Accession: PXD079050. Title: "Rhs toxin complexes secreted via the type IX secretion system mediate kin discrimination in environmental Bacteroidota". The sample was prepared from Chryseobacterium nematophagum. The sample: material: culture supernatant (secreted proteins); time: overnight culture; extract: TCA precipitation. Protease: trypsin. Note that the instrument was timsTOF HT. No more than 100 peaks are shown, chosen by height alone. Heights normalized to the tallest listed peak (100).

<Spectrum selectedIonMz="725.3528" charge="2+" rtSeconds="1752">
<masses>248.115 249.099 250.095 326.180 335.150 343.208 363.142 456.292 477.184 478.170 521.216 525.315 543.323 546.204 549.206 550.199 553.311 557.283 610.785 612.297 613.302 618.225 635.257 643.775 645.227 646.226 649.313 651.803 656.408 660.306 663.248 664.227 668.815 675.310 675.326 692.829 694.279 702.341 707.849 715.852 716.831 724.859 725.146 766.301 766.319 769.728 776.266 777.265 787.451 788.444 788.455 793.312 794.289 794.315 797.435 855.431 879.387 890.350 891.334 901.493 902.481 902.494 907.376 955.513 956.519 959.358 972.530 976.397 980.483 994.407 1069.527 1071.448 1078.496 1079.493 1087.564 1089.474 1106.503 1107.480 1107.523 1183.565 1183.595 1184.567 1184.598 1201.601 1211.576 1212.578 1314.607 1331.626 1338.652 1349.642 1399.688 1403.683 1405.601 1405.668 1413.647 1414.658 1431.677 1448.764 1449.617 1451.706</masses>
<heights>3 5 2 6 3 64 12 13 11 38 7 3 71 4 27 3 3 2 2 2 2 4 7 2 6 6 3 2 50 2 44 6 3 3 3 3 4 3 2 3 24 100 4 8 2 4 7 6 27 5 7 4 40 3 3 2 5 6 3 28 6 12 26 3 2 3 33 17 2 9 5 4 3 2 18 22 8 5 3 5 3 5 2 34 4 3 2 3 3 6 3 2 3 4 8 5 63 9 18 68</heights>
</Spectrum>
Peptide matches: {"(-17.03)-QHNDANMISIPAR": "99%"}
Mods: cyclisation to pyroglutamate on the N-terminus
Theoretical neutral mass: 1448.6830 Da
Precursor error: +5.5 ppm
Cleavages seen: 10 of 12
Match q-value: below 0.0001
Protein match: Ribose 5-phosphate isomerase B (rpiB, A0A3M7LGT3)
Position in protein: 98-110
Residues whose order the peaks leave open: P11-R13
Assigned peaks:
y(3) 343.208
y(4) 456.292
y(5) 543.323
y(6) 656.408
y(7) 787.451
y(8) 901.493
y(9) 972.530
y(10) 1087.564
y(11) 1201.601
y(12) 1338.652
b(2) 249.099
b(3) 363.142
b(4) 478.170
b(5) 549.206
b(6) 663.248
b(7) 794.289
b(8) 907.376
b(9) 994.407
b(10) 1107.480
y(3)-NH3 326.180
y(5)-H2O 525.315
y(9)-NH3 955.513
y(10)-H2O 1069.527
y(11)-H2O 1183.595
b(6)-H2O 645.227
b(7)-H2O 776.266
b(8)-NH3 890.350
b(9)-H2O 976.397
b(10)-H2O 1089.474
a(3) 335.150
a(6) 635.257
a(10) 1079.493
parent-NH3++ 716.831
b(7)-H2O isotope 777.265
y(7) isotope 788.455
y(8) isotope 902.494
y(9)-NH3 isotope 956.519
y(11)-H2O isotope 1184.598